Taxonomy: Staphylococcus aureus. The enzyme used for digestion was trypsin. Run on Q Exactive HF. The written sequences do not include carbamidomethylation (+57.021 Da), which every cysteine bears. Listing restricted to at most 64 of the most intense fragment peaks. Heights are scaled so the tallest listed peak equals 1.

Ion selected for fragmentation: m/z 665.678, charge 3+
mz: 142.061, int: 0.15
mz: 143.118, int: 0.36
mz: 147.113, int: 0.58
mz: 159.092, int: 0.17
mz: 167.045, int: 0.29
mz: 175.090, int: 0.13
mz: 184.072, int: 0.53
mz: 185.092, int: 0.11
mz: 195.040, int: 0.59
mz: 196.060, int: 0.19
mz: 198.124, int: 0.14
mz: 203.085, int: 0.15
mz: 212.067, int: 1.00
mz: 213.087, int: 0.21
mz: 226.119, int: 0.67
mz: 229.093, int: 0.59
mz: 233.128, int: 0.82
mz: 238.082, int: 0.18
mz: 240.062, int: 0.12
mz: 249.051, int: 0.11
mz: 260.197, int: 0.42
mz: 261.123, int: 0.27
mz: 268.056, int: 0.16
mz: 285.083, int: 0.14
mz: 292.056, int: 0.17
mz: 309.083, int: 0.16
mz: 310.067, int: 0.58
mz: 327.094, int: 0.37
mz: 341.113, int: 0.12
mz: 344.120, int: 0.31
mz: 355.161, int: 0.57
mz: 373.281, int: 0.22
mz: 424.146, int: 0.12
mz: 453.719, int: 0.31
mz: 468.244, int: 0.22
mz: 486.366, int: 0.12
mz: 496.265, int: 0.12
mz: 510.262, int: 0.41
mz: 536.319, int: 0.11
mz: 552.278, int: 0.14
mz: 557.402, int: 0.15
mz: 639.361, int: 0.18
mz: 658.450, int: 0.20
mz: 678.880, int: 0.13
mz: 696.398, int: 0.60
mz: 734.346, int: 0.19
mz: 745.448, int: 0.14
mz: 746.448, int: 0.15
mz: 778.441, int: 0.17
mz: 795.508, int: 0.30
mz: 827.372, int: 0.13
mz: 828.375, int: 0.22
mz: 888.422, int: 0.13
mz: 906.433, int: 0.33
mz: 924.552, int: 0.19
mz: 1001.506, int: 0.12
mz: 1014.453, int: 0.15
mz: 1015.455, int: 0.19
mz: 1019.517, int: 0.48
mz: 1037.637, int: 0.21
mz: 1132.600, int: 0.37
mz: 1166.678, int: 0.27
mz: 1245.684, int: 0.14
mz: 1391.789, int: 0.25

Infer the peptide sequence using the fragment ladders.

Charge 3+ and m/z 665.678 put the neutral mass of the precursor at 1994.012 Da.

y series (read from the C-terminus; start 19.018, water plus a proton):
y1 147.113: +128.095 = K
y2 260.197: +113.084 = L/I
y3 373.281: +113.084 = L/I
y4 486.366: +113.085 = L/I
y5 557.402: +71.036 = A
y6 658.450: +101.048 = T
y7 795.508: +137.058 = H
y8 924.552: +129.044 = E
y9 1037.637: +113.085 = L/I
y10 1166.678: +129.041 = E
y12 1391.789: +225.111 = perhaps P + Q (order unknown)
From the last y ion to the whole peptide (MH+): 603.23 = an open gap

The b series goes from the N-terminus, and its starting value is a proton (1.007):
b2 229.093: +228.086 = perhaps M + P, or N + N (order unknown)
b3 344.120: +115.027 = D

From b 344.120, y 1391.789 and the neutral mass: 260.12 = perhaps L/I + M(+15.99), or P + Y (order unknown)

Sequence with mass gaps: (228.086 Da)D(260.12 Da)(225.111 Da)ELEHTALLLK. Read L as L or I.

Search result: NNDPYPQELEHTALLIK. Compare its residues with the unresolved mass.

NN weighs 228.086, for the gap of 228.086.
PY weighs 260.116, for the gap of 260.12.
PQ weighs 225.111, for the gap of 225.111.
The peptide's calculated mass is 1994.011 Da.

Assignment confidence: 99%
Fragment ions:
147.113	y1
212.067	b2-17
229.093	b2
260.197	y2
327.094	b3-17
344.120	b3
355.161	int. PQE
373.281	y3
424.146	b4-17
468.244	int. PQEL
486.366	y4
557.402	y5
639.361	y11-17^2
658.450	y6
696.398	y12^2
734.346	int. PQELEH
795.508	y7
924.552	y8
1037.637	y9
1166.678	y10
1391.789	y12